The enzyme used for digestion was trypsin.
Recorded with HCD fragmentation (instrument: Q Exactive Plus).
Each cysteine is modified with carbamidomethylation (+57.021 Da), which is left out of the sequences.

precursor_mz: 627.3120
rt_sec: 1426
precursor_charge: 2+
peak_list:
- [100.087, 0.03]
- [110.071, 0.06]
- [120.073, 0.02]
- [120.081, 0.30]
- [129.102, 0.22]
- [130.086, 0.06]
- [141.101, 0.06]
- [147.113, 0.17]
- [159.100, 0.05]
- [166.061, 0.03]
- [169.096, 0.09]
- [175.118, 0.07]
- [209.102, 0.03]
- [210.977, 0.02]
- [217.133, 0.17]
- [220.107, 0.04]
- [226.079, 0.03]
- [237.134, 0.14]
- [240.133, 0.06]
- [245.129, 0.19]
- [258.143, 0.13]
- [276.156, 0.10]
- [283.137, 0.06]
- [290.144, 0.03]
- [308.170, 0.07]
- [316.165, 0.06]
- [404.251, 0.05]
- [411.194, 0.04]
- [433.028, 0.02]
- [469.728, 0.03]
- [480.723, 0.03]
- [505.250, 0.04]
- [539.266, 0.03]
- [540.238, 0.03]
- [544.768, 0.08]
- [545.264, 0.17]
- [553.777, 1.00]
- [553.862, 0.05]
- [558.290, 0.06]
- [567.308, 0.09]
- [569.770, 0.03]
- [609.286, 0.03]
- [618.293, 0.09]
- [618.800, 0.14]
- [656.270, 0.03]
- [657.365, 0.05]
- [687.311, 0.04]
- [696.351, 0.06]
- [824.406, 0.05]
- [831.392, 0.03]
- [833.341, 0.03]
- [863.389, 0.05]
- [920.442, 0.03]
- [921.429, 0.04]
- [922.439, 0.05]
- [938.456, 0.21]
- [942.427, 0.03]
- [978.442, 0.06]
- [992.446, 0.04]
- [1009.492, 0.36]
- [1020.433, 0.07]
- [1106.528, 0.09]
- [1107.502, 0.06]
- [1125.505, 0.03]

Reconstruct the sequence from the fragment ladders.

Precursor m/z = 627.3120, charge = 2+, neutral mass = 1252.609 Da.

From the C-terminus, the y series, with water plus one proton (19.018) as its origin:
y1 147.113: +128.095 = K
y2 276.156: +129.043 = E
y3 404.251: +128.095 = K
y4 567.308: +163.057 = Y
y5 696.351: +129.043 = E
y6 824.406: +128.055 = Q
y7 938.456: +114.050 = N
y8 1009.492: +71.036 = A
y9 1106.528: +97.036 = P
Remaining mass between the last y ion and MH+: 147.09 = F

From the N-terminus, the b series, with one proton (1.007) as its origin:
b2 245.129: +244.122 = a gap consistent with F + P, or L/I + M
b3 316.165: +71.036 = A
b? 687.311: +371.146 = a gap, not read here
b? 1107.502: +420.191 = a gap, not read here
From the last b ion to the whole peptide (MH+, less water): 128.10 = K

Calculated mass 1252.609 Da; matched peptide FPANQEYKEK.

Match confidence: very high
Annotation: 147.113 -> y1, 276.156 -> y2, 404.251 -> y3, 567.308 -> y4, 696.351 -> y5, 824.406 -> y6, 938.456 -> y7, 469.728 -> y7^2, 1009.492 -> y8, 505.250 -> y8^2, 1106.528 -> y9, 553.777 -> y9^2, 245.129 -> b2, 316.165 -> b3, 687.311 -> b6, 1107.502 -> b9, 129.102 -> y1-H2O, 130.086 -> y1-NH3, 258.143 -> y2-H2O, 920.442 -> y7-H2O, 921.429 -> y7-NH3, 544.768 -> y9-H2O^2, 833.341 -> b7-NH3, 480.723 -> b8-H2O^2, 545.264 -> b9-H2O^2, 217.133 -> a2, 618.800 -> parent-NH3^2, 141.101 -> PA-CO internal, 169.096 -> PA internal, 283.137 -> PAN internal, 411.194 -> PANQ internal, 540.238 -> PANQE internal, 120.081 -> F immonium